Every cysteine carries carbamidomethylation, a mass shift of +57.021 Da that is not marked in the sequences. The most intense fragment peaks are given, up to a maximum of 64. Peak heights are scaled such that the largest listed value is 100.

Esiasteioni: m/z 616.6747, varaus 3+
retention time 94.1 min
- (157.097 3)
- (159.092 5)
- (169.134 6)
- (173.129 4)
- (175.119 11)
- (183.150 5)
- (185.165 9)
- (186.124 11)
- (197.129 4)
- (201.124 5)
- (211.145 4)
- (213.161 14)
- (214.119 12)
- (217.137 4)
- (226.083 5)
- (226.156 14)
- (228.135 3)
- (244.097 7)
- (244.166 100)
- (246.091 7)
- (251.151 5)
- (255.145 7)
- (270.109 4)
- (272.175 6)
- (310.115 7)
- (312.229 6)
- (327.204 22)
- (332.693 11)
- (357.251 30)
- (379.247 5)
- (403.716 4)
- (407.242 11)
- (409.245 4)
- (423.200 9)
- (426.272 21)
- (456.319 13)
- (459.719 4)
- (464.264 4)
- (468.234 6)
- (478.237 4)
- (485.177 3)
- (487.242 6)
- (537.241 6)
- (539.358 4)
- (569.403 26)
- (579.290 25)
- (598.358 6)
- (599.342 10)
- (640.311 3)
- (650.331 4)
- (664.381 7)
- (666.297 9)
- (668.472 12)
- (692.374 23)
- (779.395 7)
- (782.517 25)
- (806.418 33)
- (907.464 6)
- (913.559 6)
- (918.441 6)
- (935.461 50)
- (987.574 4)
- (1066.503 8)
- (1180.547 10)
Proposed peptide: GVIHGDINEMNVLVLPK, secure
Theoretical neutral mass: 1846.9975 Da; Precursor error: +2.6 ppm; Share of listed intensity explained: 80%; Cleavages seen: 13 of 16; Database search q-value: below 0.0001
Ions assigned: 244.17: y2 | 357.25: y3 | 456.32: y4 | 569.40: y5 | 668.47: y6 | 782.52: y7 | 913.56: y8 | 157.10: b2 | 407.24: b4 | 464.26: b5 | 579.29: b6 | 692.37: b7 | 806.42: b8 | 403.72: b8^2+ | 935.46: b9 | 468.23: b9^2+ | 1066.50: b10 | 1180.55: b11 | 640.31: b12^2+ | 226.16: y2-18 | 918.44: b9-17 | 459.72: b9-17^2+ | 379.25: a4 | 664.38: a7 | 907.46: a9 | 183.15: int. LP-28 | 185.17: int. VI-28 | 186.12: int. NV-28 | 211.15: int. LP | 213.16: int. VI | 214.12: int. NV | 228.14: int. IN | 246.09: int. MN | 251.15: int. IH | 310.12: int. HGD | 312.23: int. VLV | 327.20: int. NVL | 423.20: int. IHGD | 426.27: int. NVLV

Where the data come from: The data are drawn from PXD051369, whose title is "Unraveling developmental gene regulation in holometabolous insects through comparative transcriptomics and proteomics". The origin of the sample is Bombyx mori. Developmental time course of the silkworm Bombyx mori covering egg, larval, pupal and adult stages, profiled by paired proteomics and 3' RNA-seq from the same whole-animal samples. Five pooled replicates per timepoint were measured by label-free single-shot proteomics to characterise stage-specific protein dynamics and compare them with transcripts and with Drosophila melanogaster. Conditions of this sample: material: whole animal; time: pupa, day 3 post-pupation; stage: pupa. Proteins were cut into peptides with trypsin. Instrument = Orbitrap Exploris 480; fragmentation = HCD.